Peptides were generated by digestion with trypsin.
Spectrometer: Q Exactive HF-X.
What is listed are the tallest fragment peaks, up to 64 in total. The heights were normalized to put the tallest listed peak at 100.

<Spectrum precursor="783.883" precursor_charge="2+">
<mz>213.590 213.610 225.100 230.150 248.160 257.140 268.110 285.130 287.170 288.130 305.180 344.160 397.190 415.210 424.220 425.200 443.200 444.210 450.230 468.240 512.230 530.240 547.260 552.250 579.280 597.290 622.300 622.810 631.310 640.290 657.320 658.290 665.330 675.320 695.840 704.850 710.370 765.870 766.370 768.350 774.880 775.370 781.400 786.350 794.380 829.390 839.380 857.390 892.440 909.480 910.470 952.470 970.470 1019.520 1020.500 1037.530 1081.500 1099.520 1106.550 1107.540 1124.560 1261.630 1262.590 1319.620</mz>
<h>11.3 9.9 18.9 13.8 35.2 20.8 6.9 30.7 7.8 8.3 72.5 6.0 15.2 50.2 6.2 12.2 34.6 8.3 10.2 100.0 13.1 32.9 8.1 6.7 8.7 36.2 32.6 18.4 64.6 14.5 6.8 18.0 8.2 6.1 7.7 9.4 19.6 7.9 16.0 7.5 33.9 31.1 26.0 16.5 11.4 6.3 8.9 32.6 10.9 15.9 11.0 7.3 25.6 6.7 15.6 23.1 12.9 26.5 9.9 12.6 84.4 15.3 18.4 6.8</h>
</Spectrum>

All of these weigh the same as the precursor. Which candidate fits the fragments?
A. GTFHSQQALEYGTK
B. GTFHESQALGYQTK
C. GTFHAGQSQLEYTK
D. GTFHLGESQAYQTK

A, sequence GTFHSQQALEYGTK. For the b and y ions, the match counts are 21 for A, 7 for B, 9 for C and 8 for D.

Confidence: confident, 99%
Annotation: 225.10 [int HS] | 230.15 [y2-H2O] | 248.16 [y2] | 287.17 [y3-H2O] | 288.13 [b3-H2O] | 305.18 [y3] | 415.21 [a4] | 425.20 [b4-H2O] | 443.20 [b4] | 450.23 [y4-H2O] | 468.24 [y4] | 512.23 [b5-H2O] | 530.24 [b5] | 579.28 [y5-H2O] | 597.29 [y5] | 622.30 [y11-H2O 2+] | 622.81 [y11-NH3 2+] | 631.31 [y11 2+] | 640.29 [b6-H2O] | 658.29 [b6] | 695.84 [y12-H2O 2+] | 704.85 [y12 2+] | 710.37 [y6] | 768.35 [b7-H2O] | 774.88 [precursor-H2O 2+] | 775.37 [precursor-NH3 2+] | 781.40 [y7] | 786.35 [b7] | 829.39 [a8] | 839.38 [b8-H2O] | 857.39 [b8] | 892.44 [y8-NH3] | 909.48 [y8] | 952.47 [b9-H2O] | 970.47 [b9] | 1019.52 [y9-H2O] | 1020.50 [y9-NH3] | 1037.53 [y9] | 1081.50 [b10-H2O] | 1099.52 [b10] | 1106.55 [y10-H2O] | 1107.54 [y10-NH3] | 1124.56 [y10] | 1261.63 [y11] | 1262.59 [b11] | 1319.62 [b12]